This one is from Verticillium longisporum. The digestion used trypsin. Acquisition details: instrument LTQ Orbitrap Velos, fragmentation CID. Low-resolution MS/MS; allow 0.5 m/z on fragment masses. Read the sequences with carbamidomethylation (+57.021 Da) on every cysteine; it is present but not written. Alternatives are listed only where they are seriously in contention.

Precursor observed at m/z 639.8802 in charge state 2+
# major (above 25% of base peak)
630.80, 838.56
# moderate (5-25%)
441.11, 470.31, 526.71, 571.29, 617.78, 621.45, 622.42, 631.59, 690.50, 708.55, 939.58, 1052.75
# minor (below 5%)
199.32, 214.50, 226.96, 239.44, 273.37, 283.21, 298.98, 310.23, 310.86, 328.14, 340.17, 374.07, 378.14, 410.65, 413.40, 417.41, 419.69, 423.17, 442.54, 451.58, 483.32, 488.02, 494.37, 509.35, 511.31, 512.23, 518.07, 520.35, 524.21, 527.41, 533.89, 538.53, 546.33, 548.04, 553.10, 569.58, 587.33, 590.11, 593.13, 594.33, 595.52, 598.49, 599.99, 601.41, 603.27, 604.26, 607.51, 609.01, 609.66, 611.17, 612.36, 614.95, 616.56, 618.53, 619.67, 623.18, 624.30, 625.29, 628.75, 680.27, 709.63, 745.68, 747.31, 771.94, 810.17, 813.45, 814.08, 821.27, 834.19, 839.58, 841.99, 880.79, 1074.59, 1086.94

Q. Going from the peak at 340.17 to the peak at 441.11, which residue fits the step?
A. The gap is 100.94, which matches threonine (T), residue mass 101.05.

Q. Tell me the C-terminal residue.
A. R, arginine.

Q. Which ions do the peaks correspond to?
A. y8 = 838.56, p-H2O++ = 630.80, y5 = 571.29, b4 = 441.11, y9 = 939.58, b7 = 708.55, y9++ = 470.31, y10 = 1052.75, b7-H2O = 690.50, y6-NH3 = 625.29, y8 M+1 = 839.58, b6-H2O = 619.67, b3 = 340.17, a2 = 199.32, a4 = 413.40, b7 M+1 = 709.63

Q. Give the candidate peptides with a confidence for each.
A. IILTPVAPGNQR (confidence 99%)

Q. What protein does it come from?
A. Protein ERGIC-53 like protein (HYQ45_001065, A0A8I3AX33), residues 63 to 74; number of other genes with the same peptide: 5.

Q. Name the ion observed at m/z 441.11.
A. At m/z 441.11 the ion is b4, which denotes the first 4 residues (IILT), charge 1+.